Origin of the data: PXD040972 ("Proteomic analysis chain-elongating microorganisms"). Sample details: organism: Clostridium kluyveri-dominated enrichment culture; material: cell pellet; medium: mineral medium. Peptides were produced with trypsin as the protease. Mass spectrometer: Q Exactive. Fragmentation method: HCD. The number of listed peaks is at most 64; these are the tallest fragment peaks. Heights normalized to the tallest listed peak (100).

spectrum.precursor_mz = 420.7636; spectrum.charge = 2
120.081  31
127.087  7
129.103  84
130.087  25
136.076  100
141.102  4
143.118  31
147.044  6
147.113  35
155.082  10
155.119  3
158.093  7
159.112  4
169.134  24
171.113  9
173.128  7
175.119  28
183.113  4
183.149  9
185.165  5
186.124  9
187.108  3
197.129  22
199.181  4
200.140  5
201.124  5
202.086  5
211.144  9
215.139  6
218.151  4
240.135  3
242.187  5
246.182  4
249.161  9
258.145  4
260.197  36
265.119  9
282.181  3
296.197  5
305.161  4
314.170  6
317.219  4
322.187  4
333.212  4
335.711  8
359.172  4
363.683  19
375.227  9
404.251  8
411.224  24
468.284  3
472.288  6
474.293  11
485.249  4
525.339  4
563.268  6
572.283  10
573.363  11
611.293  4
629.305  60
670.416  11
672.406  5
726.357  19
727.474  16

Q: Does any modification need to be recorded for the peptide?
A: No, none to report.

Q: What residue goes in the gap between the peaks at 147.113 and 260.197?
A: The match is leucine or isoleucine (L/I): gap 113.084, residue mass 113.084.

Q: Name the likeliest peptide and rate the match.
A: AVPVVDLK
How sure: very strong
Competing matches: none

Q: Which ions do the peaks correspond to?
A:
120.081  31 n/a
127.087  7 n/a
129.103  84 y1-H2O
130.087  25 y1-NH3
136.076  100 n/a
141.102  4 n/a
143.118  31 a2
147.044  6 n/a
147.113  35 y1
155.082  10 n/a
155.119  3 n/a
158.093  7 n/a
159.112  4 n/a
169.134  24 n/a
171.113  9 b2
173.128  7 n/a
175.119  28 n/a
183.113  4 n/a
183.149  9 n/a
185.165  5 n/a
186.124  9 n/a
187.108  3 n/a
197.129  22 n/a
199.181  4 n/a
200.140  5 n/a
201.124  5 n/a
202.086  5 n/a
211.144  9 n/a
215.139  6 n/a
218.151  4 n/a
240.135  3 n/a
242.187  5 y2-H2O
246.182  4 n/a
249.161  9 n/a
258.145  4 n/a
260.197  36 y2
265.119  9 n/a
282.181  3 n/a
296.197  5 int VPV
305.161  4 n/a
314.170  6 int VVD
317.219  4 n/a
322.187  4 n/a
333.212  4 n/a
335.711  8 y6++
359.172  4 n/a
363.683  19 n/a
375.227  9 y3
404.251  8 n/a
411.224  24 int PVVD
468.284  3 n/a
472.288  6 n/a
474.293  11 y4
485.249  4 n/a
525.339  4 n/a
563.268  6 n/a
572.283  10 n/a
573.363  11 y5
611.293  4 n/a
629.305  60 n/a
670.416  11 y6
672.406  5 n/a
726.357  19 n/a
727.474  16 n/a

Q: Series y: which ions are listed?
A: y1, y2, y3, y4, y5 and y6.

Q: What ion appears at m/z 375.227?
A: The signal at m/z 375.227 is annotated y3: the last 3 residues (DLK), charge 1+.

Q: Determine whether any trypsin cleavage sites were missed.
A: Missed cleavages: none.

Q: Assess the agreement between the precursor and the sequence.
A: Theoretical m/z = 420.7631, thus error = +1.2 ppm.